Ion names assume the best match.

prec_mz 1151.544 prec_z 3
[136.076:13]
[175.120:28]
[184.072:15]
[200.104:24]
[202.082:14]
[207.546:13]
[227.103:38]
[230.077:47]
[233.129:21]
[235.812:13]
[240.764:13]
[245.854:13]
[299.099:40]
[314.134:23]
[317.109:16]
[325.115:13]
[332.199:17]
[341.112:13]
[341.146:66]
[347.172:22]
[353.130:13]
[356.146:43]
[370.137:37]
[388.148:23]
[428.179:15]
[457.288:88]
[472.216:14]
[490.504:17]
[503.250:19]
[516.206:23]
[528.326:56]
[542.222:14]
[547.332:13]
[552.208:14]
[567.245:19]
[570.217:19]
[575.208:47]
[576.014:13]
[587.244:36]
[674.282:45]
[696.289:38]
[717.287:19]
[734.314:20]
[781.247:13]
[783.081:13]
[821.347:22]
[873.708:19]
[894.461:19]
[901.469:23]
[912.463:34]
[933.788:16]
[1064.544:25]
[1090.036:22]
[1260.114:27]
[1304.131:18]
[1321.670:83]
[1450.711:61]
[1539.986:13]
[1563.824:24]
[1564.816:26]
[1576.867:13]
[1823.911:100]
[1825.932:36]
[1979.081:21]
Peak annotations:
136.076  Imm-Y
175.120  y1
200.104  int. AQ
202.082  a2
227.103  int. PE
230.077  b2
299.099  b3-H2O
314.134  int. SPE
317.109  b3
332.199  int. AFL
341.146  int. PEN
347.172  int. QAF
356.146  int. PEE
370.137  b4-H2O
388.148  b4
428.179  int. SPEN
457.288  y4
503.250  int. EPYL
516.206  b5
528.326  y5
567.245  int. PENPE
570.217  b6-NH3
587.244  b6
696.289  int. PENPEE
717.287  b7-NH3
734.314  b7
901.469  y8
912.463  y16 2+
1064.544  y9
1090.036  y19 2+
1260.114  y22 2+
1321.670  y12
1450.711  y13
1563.824  y14
1564.816  y14 isotope
1823.911  y16
Sequence: N[Deamidated]NSAQAFLSPENPEEPYLEGISYNC[Carbamidomethyl]VAPGKR
Match confidence: 0.55
Runners-up: NN[Deamidated]SAQAFLSPENPEEPYLEGISYNC[Carbamidomethyl]VAPGKR - 0.40
The fragments leave the site open.
Protein: Structural maintenance of chromosomes protein 1B (SMC1B, Q8NDV3) | Residues: 1087-1117 | Measured neutral mass: 3451.610 Da

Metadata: Source organism: Homo sapiens. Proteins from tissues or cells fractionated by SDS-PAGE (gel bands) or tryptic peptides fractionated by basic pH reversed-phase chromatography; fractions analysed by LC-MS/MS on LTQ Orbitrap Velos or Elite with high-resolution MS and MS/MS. The sample: clinical group: histologically normal; time: fetal; material: ovary; extract: basic reversed-phase peptide fractionation; method: basic reversed-phase fractionation, LTQ Orbitrap Elite; fraction: 08. Digestion protease: trypsin. Fragmented by HCD.